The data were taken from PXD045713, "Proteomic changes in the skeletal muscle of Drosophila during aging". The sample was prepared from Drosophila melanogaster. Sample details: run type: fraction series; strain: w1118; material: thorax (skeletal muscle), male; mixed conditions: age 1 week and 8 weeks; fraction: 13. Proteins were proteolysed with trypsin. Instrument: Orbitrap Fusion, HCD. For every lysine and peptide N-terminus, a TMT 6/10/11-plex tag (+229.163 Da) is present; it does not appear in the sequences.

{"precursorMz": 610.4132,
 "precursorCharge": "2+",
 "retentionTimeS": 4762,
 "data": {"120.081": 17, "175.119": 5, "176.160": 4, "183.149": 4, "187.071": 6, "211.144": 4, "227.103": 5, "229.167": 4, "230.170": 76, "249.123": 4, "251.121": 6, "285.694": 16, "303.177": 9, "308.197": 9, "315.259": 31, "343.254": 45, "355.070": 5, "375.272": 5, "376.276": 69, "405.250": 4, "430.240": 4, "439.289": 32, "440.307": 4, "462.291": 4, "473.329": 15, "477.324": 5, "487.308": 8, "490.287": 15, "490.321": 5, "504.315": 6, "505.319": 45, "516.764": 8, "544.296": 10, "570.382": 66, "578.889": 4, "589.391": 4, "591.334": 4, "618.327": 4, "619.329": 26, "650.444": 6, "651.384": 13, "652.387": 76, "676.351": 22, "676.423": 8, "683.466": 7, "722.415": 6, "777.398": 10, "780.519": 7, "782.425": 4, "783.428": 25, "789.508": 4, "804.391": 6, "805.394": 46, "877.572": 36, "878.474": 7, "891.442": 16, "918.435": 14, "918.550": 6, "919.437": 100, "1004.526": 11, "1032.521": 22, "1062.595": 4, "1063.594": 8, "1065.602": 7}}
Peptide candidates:
#1 LPPLPPK - 0.55
#2 LPPIPPK - 0.40
Assigned peaks for the first candidate: 230.170 -> whole tag, 376.276 -> y1, 570.382 -> y3, 343.254 -> b1, 877.572 -> y6, 439.289 -> y6^2+, 315.259 -> a1, 473.329 -> y2, 308.197 -> internal PPL, 683.466 -> y4, 780.519 -> y5, 650.444 -> b4, 405.250 -> internal PPLP, 440.307 -> b2